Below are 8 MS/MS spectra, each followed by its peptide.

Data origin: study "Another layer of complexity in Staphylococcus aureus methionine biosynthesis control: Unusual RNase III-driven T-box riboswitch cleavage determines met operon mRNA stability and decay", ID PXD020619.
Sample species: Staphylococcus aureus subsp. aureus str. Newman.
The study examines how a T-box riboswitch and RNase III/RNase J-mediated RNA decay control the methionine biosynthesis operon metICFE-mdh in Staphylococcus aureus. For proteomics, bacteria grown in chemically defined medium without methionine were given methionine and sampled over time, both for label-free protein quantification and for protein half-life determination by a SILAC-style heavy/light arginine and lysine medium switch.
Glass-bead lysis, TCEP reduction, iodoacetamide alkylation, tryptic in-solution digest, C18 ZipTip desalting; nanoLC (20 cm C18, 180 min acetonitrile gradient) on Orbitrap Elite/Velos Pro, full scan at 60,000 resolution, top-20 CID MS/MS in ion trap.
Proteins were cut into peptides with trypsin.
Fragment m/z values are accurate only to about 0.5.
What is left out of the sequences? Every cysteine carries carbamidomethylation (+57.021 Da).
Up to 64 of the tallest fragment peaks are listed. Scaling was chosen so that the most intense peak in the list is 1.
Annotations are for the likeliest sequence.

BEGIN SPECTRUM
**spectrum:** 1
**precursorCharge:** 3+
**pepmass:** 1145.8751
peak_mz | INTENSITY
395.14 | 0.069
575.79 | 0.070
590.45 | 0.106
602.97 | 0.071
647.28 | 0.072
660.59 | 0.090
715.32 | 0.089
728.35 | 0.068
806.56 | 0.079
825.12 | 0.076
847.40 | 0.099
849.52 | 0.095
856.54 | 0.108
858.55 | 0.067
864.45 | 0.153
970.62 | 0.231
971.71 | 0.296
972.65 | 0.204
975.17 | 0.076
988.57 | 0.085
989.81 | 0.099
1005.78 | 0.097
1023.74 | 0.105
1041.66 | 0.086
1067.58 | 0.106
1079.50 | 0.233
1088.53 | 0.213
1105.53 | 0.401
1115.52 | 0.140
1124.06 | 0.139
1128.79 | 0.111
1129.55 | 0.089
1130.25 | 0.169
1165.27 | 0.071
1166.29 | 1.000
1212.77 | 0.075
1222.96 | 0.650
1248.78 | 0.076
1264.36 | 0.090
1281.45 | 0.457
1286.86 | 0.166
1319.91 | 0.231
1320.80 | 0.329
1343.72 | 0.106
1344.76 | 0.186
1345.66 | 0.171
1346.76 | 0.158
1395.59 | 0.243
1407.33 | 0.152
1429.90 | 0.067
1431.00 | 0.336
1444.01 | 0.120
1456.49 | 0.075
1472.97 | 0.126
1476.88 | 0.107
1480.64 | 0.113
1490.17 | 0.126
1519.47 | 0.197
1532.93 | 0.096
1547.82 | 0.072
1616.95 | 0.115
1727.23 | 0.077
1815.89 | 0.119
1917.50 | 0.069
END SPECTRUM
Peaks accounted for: {"647.28": "y(6)", "988.57": "y(9) +IEV", "1344.76": "y(12) +NEL", "1166.29": "y(20)^2", "1222.96": "y(21)^2 +L", "1286.86": "y(22)^2 +Q", "1444.01": "y(25)^2 +SNI", "864.45": "b(8)", "1105.53": "b(10) +QL", "1281.45": "b(22)^2", "1395.59": "b(24)^2 +EV", "1431.00": "b(25)^2 +A", "728.35": "y(7)-H2O", "858.55": "y(8)-NH3", "970.62": "y(9)-H2O", "1212.77": "y(11)-H2O", "847.40": "b(8)-NH3", "1088.53": "b(10)-NH3"}
First choice: ADDTFSNIQLPFYTLSDYNELIEVAENEGK
How sure: fairly high, 90%
Mods: none
Formula: C153H227N35O55
Share of listed intensity explained: 45%
Precursor neutral mass: 3434.603 Da

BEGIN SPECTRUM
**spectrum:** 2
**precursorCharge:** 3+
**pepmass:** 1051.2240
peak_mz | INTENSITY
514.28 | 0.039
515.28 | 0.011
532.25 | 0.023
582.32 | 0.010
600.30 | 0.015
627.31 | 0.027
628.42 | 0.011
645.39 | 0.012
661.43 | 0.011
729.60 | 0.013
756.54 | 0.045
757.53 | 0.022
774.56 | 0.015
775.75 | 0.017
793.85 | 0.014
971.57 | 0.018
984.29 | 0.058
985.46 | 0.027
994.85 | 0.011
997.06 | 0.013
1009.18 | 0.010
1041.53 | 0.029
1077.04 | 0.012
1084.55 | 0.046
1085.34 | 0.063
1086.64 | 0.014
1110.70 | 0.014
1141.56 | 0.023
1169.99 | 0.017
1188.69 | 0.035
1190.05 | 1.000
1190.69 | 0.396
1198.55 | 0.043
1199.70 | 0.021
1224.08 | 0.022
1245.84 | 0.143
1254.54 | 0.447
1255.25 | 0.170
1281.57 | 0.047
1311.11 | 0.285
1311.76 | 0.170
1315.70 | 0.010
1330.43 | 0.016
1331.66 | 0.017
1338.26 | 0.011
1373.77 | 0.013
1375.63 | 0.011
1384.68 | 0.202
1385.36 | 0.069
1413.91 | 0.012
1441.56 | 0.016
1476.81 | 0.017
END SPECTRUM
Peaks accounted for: {"1198.55": "y(9)", "1084.55": "y(18)^2", "1141.56": "y(19)^2 +I", "1190.05": "y(20)^2 +P", "1254.54": "y(21)^2 +E", "1311.11": "y(22)^2 +I", "1384.68": "y(23)^2 +F", "532.25": "b(5)", "1245.84": "y(21)-NH3^2", "514.28": "b(5)-H2O", "627.31": "b(6)-H2O", "756.54": "b(7)-H2O", "515.28": "b(5)-H2O 13C", "628.42": "b(6)-H2O 13C", "757.53": "b(7)-H2O 13C", "1199.70": "y(9) 13C"}
First choice: TVALFIEPISNPQMIAIDVKPYYQLCK
How sure: fairly high, 90%
Mods: only the fixed ones
Formula: C146H231N33O40S2
Share of listed intensity explained: 63%
Precursor neutral mass: 3150.650 Da

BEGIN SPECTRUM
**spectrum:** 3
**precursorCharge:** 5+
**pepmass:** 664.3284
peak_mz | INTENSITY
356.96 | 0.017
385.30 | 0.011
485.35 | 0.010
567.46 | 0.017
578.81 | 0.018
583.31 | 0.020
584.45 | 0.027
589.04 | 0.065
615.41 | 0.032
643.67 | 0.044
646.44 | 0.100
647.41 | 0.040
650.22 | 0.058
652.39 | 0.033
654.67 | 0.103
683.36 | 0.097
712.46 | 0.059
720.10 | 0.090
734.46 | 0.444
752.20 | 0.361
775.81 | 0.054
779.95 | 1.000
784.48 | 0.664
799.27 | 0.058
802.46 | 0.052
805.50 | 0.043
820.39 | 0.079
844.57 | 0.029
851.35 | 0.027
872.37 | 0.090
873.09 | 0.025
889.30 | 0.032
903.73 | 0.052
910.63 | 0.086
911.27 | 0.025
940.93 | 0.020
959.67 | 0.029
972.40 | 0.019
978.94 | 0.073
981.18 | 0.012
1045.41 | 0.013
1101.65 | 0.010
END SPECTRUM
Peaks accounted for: {"615.41": "y(4)", "799.27": "y(6) +SP", "872.37": "y(22)^3", "959.67": "y(24)^3 +FD", "385.30": "b(4)", "910.63": "y(23)^3 or y(14)-NH3^2"}
First choice: AIEAGFDGVEIHGANHYLIHQFVSPYYNR
How sure: fairly high, 90%
Mods: none
Formula: C153H217N41O43
Share of listed intensity explained: 7%
Precursor neutral mass: 3316.606 Da

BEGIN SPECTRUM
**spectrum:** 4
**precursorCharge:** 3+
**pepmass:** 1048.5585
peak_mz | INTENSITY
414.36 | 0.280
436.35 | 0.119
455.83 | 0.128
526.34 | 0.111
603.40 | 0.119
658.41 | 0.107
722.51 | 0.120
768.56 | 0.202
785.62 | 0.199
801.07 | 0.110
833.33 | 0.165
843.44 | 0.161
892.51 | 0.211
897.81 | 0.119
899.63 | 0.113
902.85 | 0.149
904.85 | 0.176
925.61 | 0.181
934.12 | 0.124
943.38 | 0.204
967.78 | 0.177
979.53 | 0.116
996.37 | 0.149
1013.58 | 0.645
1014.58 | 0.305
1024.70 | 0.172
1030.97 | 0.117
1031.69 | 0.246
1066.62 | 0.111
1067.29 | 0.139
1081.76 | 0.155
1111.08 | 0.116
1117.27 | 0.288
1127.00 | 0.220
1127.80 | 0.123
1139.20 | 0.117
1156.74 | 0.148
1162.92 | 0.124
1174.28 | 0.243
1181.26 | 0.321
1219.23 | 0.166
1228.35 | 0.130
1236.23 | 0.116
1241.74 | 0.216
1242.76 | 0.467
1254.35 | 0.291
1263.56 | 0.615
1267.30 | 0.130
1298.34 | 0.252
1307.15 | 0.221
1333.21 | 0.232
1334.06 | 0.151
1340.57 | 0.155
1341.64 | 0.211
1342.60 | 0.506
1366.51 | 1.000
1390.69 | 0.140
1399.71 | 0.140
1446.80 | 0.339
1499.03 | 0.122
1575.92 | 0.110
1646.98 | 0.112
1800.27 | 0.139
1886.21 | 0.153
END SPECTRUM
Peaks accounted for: {"414.36": "y(4)", "1013.58": "y(9)", "1241.74": "y(11) +DI", "1156.74": "b(11)", "1390.69": "b(13) +AY", "902.85": "b(18)^2", "526.34": "y(5)-NH3", "768.56": "y(7)-NH3", "603.40": "b(6)-NH3", "785.62": "y(15)^2 or y(7)", "1014.58": "y(9) 13C"}
First choice: ANYLASPQLVVAYALAGTVDIDLQNEPIGK
How sure: fairly high, 90%
Mods: none
Formula: C142H227N35O45
Share of listed intensity explained: 19%
Precursor neutral mass: 3142.654 Da

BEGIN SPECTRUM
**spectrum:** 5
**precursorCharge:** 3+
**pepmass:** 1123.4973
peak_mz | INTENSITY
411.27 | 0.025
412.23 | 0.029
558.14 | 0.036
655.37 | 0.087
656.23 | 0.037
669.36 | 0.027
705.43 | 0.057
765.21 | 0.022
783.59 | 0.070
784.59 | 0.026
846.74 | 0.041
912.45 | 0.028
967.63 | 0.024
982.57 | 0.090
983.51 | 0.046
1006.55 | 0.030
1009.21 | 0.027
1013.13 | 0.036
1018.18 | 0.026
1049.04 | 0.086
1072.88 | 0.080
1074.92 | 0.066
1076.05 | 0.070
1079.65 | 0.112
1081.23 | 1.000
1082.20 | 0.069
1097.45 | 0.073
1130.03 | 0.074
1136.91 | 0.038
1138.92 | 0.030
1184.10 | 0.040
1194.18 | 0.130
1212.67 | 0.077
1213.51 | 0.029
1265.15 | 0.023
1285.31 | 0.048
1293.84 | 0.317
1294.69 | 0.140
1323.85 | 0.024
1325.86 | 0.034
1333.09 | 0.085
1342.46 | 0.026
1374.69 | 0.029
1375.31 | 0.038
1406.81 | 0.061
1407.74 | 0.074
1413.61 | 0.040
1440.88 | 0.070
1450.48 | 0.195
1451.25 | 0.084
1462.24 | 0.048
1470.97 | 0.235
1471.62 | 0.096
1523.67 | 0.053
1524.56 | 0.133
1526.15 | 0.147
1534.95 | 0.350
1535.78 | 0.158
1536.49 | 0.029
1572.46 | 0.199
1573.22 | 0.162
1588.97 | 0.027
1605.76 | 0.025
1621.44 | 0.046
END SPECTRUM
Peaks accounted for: {"705.43": "y(6)", "982.57": "y(8) +NY", "1097.45": "y(9) +D", "1212.67": "y(10) +D", "1009.21": "y(16)^2", "1265.15": "y(20)^2", "1293.84": "y(21)^2 +G", "1450.48": "y(24)^2 +PTD", "1523.67": "y(25)^2 +F", "1572.46": "y(26)^2 +P", "1081.23": "y(27)^3 +P", "783.59": "b(7)", "1194.18": "b(20)^2", "1470.97": "b(24)^2", "1534.95": "b(25)^2 +Q", "411.27": "y(4)-H2O", "784.59": "b(7) 13C", "983.51": "y(8) 13C", "1213.51": "y(10) 13C"}
First choice: KPPFPTDGYGYEYNQRQDDDNYFEQPGK
How sure: fairly high, 90%
Mods: none
Formula: C151H206N38O51
Share of listed intensity explained: 53%
Precursor neutral mass: 3367.470 Da

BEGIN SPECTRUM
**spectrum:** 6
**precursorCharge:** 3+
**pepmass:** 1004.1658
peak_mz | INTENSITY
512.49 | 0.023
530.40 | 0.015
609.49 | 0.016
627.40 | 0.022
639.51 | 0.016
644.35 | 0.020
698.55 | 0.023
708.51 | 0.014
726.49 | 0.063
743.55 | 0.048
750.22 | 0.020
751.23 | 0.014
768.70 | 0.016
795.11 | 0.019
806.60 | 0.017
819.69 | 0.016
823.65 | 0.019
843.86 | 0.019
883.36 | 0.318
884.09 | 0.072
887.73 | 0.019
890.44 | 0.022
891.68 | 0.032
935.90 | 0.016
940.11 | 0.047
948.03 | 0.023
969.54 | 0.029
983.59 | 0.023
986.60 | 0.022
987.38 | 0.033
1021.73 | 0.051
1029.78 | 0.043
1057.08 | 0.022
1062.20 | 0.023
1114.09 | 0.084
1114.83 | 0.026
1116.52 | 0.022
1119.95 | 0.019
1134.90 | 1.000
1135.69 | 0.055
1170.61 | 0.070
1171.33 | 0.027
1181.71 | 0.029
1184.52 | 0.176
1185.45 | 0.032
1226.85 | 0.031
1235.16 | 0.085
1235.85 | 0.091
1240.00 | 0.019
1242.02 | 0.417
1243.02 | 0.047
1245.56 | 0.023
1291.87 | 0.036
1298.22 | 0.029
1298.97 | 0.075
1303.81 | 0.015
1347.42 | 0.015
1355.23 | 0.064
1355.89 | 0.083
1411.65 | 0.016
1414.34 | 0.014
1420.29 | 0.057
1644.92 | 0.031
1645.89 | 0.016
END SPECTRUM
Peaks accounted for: {"1644.92": "y(14)", "891.68": "y(15)^2 +H", "948.03": "y(16)^2 +L", "1029.78": "y(17)^2 +Y", "1134.90": "y(19)^2 +PI", "1184.52": "y(20)^2 +V", "1242.02": "y(21)^2 +D", "1298.22": "y(22)^2 +L", "1355.23": "y(23)^2 +N", "743.55": "b(7)", "1116.52": "b(10) +PIY", "1645.89": "y(14) 13C"}
First choice: TAENLDVPIYLHPAPVNSDIYQSYYK
How sure: fairly high, 90%
Mods: none
Formula: C139H204N32O43
Share of listed intensity explained: 49%
Precursor neutral mass: 3009.476 Da

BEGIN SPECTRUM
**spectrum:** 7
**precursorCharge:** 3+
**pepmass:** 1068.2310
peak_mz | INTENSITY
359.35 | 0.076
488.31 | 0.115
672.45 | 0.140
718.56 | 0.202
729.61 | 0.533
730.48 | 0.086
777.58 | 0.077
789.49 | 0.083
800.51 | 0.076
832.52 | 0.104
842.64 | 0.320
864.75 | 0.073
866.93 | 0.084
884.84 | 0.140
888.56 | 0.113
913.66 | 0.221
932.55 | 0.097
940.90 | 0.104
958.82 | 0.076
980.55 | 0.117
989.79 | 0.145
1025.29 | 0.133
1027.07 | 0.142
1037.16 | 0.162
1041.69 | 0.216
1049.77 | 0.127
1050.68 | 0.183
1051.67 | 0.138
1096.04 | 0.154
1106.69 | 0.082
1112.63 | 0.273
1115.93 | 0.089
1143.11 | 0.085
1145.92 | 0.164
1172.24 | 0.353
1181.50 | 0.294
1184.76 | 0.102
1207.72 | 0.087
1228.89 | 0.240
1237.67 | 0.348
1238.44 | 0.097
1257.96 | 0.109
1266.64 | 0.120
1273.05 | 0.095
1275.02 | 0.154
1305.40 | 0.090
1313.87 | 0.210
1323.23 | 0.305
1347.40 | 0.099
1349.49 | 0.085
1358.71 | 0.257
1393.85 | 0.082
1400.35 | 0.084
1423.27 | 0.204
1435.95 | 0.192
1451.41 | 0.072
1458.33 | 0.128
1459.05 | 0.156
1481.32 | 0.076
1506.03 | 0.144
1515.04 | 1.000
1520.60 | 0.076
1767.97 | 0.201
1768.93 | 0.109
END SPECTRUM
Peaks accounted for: {"359.35": "y(3) +AIR", "488.31": "y(4) +E", "672.45": "y(6) +LA", "729.61": "y(7) +G", "842.64": "y(8) +I", "913.66": "y(9) +A", "1041.69": "y(10) +Q", "1112.63": "y(11) +A", "1435.95": "y(14) +PLI", "1520.60": "y(29)^2", "1767.97": "b(16)", "884.84": "b(16)^2", "989.79": "b(18)^2 +PL", "1145.92": "b(21)^2 +IAQ", "1181.50": "b(22)^2 +A", "1237.67": "b(23)^2 +I", "1266.64": "b(24)^2 +G", "1458.33": "b(28)^2", "1515.04": "b(29)^2 +I", "1207.72": "y(12)-H2O", "888.56": "y(18)-H2O^2", "1275.02": "y(25)-H2O^2", "980.55": "b(18)-H2O^2", "1037.16": "b(19)-H2O^2", "1172.24": "b(22)-H2O^2", "1228.89": "b(23)-H2O^2", "1313.87": "b(25)-H2O^2", "1349.49": "b(26)-H2O^2", "1506.03": "b(29)-H2O^2", "730.48": "y(7) 13C", "1768.93": "b(16) 13C"}
First choice: YDATWADLPTKFEAGTPLIAQAIGLAEAIR
How sure: high, 99%
Mods: none
Formula: C147H228N36O44
Share of listed intensity explained: 63%
Precursor neutral mass: 3201.671 Da

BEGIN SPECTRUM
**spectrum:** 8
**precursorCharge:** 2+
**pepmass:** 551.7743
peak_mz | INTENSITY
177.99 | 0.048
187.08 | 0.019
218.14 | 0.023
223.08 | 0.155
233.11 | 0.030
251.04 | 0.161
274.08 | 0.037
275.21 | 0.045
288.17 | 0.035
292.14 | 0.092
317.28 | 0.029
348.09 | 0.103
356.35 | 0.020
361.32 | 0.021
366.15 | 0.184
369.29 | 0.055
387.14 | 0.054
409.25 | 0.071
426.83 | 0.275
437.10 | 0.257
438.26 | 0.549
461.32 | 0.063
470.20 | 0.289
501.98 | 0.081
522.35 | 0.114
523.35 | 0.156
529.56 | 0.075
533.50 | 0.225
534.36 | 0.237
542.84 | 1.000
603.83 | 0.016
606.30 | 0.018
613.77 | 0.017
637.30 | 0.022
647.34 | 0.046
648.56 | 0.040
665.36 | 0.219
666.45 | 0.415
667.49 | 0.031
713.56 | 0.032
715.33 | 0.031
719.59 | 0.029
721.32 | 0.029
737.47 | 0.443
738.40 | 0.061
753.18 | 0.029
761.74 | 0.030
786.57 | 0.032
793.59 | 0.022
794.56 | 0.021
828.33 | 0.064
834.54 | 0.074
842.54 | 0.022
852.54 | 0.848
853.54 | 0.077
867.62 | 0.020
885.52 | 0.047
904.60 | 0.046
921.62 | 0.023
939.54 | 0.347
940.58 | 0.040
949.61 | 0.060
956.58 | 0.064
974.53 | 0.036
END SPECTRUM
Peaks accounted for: {"275.21": "y(2) +KK", "438.26": "y(3) +Y", "666.45": "y(5) +ID", "737.47": "y(6) +A", "369.29": "y(6)^2", "852.54": "y(7) +D", "426.83": "y(7)^2", "939.54": "y(8) +S", "251.04": "b(2) +YS", "366.15": "b(3) +D", "437.10": "b(4) +A", "665.36": "b(6) +ID", "828.33": "b(7) +Y", "956.58": "b(8) +K", "834.54": "y(7)-H2O", "233.11": "b(2)-H2O", "348.09": "b(3)-H2O", "647.34": "b(6)-H2O", "223.08": "a(2)", "409.25": "a(4)", "522.35": "a(5)", "637.30": "a(6)", "542.84": "prec-H2O^2", "667.49": "y(5) 13C", "738.40": "y(6) 13C", "853.54": "y(7) 13C", "940.58": "y(8) 13C"}
First choice: YSDAIDYKK
How sure: high, 99%
Mods: none
Formula: C50H75N11O17
Share of listed intensity explained: 73%
Precursor neutral mass: 1101.534 Da